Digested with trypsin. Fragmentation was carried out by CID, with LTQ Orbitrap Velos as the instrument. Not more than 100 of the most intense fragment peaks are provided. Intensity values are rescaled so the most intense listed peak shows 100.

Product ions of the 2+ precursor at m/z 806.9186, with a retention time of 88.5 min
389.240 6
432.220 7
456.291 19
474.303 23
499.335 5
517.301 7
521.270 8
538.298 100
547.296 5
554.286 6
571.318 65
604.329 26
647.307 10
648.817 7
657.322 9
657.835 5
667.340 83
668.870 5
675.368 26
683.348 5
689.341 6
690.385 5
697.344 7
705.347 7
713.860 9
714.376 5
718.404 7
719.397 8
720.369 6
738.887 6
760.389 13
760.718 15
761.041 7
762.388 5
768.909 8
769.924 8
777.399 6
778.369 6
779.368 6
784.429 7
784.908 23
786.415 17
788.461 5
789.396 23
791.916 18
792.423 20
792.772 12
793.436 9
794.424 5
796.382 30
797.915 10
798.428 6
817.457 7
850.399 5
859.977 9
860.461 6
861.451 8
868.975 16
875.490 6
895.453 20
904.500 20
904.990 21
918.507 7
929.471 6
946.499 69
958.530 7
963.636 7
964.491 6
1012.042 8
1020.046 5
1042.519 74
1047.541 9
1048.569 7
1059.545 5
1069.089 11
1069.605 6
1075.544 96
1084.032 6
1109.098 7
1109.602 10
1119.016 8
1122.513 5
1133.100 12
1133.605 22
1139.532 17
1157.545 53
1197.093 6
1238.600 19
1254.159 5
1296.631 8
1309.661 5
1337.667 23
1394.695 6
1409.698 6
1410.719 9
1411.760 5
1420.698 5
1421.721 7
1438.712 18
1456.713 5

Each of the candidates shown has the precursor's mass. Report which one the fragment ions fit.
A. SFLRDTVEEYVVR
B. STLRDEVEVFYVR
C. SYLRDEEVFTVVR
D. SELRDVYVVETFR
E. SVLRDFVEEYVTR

It is E, SVLRDFVEEYVTR. Ion matches (b and y): 2 for A, 1 for B, 3 for C, 2 for D and 16 for E.

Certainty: secure, 99%
Peak assignments: y4 538.298, y5 667.340, y6 796.382, y7 895.453, y8 1042.519, y9 1157.545, y10(2+) 657.322, y11(2+) 713.860, b4 456.291, b5 571.318, b7 817.457, b8 946.499, b9 1075.544, b10 1238.600, b11 1337.667, b12 1438.712, y4-17 521.270, y6-18 778.369, y9-18 1139.532, y10-17 1296.631, y10-17(2+) 648.817, y11-17 1409.698, y11-17(2+) 705.347, b5-17 554.286, b8-17 929.471, b12-18 1420.698, a8 918.507, a9 1047.541, a12 1410.719, parent-18(2+) 797.915